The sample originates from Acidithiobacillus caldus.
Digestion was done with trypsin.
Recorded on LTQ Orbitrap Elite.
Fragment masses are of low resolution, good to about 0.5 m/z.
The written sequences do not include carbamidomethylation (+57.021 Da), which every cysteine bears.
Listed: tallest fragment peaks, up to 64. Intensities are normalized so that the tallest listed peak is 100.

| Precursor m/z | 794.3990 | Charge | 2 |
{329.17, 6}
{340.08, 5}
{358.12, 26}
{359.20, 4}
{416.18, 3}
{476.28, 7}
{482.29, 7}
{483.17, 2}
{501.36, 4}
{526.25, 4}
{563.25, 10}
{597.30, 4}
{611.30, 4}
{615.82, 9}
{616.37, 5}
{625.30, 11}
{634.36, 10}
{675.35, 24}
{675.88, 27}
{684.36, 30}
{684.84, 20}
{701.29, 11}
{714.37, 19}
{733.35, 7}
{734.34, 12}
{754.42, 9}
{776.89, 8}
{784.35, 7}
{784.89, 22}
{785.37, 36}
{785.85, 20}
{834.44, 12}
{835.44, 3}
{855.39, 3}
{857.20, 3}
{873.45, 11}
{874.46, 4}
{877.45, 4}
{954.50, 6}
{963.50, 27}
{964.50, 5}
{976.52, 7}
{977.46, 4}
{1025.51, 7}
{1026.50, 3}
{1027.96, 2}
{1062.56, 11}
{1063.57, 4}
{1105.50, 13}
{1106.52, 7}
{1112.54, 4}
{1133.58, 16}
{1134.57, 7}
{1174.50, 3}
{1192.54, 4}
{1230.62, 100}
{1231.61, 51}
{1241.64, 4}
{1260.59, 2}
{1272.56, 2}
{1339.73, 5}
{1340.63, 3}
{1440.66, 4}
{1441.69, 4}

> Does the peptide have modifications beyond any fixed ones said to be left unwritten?
Negative.

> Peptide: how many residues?
The peptide has 15 residues.

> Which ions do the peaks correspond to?
y3 at 329.17, y4 at 476.28, y5 at 563.25, y6 at 634.36, y7 at 733.35, y8 at 834.44, y9 at 963.50, y9^2 at 482.29, y10 at 1062.56, y11 at 1133.58, y12 at 1230.62, y12^2 at 615.82, y13^2 at 684.36, b3 at 358.12, b5 at 526.25, b6 at 625.30, b7 at 754.42, b8 at 855.39, b9 at 954.50, b10 at 1025.51, b11 at 1112.54, y13-18^2 at 675.35, b3-18 at 340.08, b12-18 at 1241.64, a6 at 597.30, precursor-18^2 at 785.37, b3 M+1 at 359.20, y8 M+1 at 835.44, y9 M+1 at 964.50, b10 M+1 at 1026.50, y10 M+1 at 1063.57, y11 M+1 at 1134.57, y12 M+1 at 1231.61

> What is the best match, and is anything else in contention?
YGHPAVETVASFPGR (confidence 0.99)